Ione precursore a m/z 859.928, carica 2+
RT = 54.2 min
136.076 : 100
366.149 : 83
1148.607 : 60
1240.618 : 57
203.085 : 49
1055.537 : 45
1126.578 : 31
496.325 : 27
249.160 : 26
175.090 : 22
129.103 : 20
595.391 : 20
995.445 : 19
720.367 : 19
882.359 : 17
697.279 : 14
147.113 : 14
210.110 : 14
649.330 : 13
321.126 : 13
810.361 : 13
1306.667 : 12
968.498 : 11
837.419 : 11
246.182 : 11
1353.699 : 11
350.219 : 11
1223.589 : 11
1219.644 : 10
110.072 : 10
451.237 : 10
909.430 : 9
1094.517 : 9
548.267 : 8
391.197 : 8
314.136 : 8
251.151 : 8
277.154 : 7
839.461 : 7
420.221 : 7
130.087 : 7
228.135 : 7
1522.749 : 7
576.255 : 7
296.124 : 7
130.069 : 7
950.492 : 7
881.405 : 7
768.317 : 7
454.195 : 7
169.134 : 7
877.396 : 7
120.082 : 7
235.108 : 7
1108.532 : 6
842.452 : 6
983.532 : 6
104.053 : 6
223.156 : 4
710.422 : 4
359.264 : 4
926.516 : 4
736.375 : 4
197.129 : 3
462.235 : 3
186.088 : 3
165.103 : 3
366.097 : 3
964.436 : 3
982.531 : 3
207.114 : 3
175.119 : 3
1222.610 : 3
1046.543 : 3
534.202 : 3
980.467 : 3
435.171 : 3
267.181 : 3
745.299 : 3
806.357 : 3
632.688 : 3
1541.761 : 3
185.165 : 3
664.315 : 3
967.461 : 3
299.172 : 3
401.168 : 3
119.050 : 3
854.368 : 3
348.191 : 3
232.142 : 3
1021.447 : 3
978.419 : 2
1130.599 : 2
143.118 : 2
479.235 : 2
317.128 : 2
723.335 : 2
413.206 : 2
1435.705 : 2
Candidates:
#1 MAYINASEEDVHIVK [99%]
Mods: none
Molecular formula: C75H119N19O25S
Calculated mass: 1717.8345 Da
Intensity explained: 61%
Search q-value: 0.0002
Protein: Probable nitronate monooxygenase (CD630_21200, Q185Q7)
Order not fixed by the main ion series: M1-A2
Annotation:
104.053: imm(M)
110.072: imm(H)
129.103: y1-H2O
130.087: y1-NH3
136.076: imm(Y)
147.113: y1
175.090: a2
186.088: int(NA)
203.085: b2
207.114: int(AY-CO)
223.156: int(HI-CO)
228.135: int(IN)
235.108: int(AY)
246.182: y2
249.160: int(YI-CO)
251.151: int(HI)
277.154: int(YI)
299.172: int(INA)
348.191: int(AYI)
350.219: int(VHI)
359.264: y3
366.149: b3
391.197: int(YIN)
451.237: a4
462.235: int(AYIN)
479.235: b4
496.325: y4
576.255: b5-NH3
595.391: y5
664.315: b6
710.422: y6
839.461: y7
950.492: y8-H2O
968.498: y8
1055.537: y9
1126.578: y10
1222.610: y11-H2O
1223.589: y11-NH3
1240.618: y11
1353.699: y12
Probably mixed in: VPSESAPTLTYNNIGR/2 at m/z 859.94, with y1 175.119, b2 197.129, y2 232.142, b4 413.206, y6 736.375, y7 837.419, y10 1148.607, y11 1219.644, y14 1522.749

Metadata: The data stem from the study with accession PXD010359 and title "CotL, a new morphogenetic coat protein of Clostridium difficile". The origin of the sample is Clostridioides difficile 630. Experimental condition: strain: 630; material: spores; extract: total spore proteins, urea 8 M. The protease used was trypsin. These are HCD spectra acquired on Q Exactive HF.